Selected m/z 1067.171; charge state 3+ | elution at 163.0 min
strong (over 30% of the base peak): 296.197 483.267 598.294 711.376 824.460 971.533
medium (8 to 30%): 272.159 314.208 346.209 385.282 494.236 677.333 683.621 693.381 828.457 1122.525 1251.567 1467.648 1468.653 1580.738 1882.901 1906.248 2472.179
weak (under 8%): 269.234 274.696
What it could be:
- VTLVAEENPFSMGMLLSEEC[Trioxidation]FILDHGAAK	0.40
Observed mass: 3198.491 Da
What each peak is: {"y7+": 711.376, "b3-H2O+": 296.197, "y6+": 598.294, "y8+": 824.460, "y5+": 483.267, "y9+": 971.533, "y10+": 1122.525, "y14+": 1580.738, "b3+": 314.208, "y13+": 1467.648, "y4+": 346.209, "y3-NH3+": 272.159, "y11+": 1251.567}

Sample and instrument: Organism of origin: Mus musculus. Anti-Anks3 immunoprecipitation with Protein G magnetic beads; SDS-PAGE, 75 kDa band excised, in-gel reduction, alkylation and trypsin digestion; nanoACQUITY C18 nanoLC, Orbitrap HCD MS/MS, label-free quantitation, triplicate injections. Conditions of this sample: strain: Pkd1 flox/flox; Pax8rtTA; TetOCre; material: primary kidney cell culture; extract: anti-Anks3 immunoprecipitate, 75 kDa gel band. Proteins were cut into peptides with trypsin. The instrument in this experiment was Q Exactive Plus.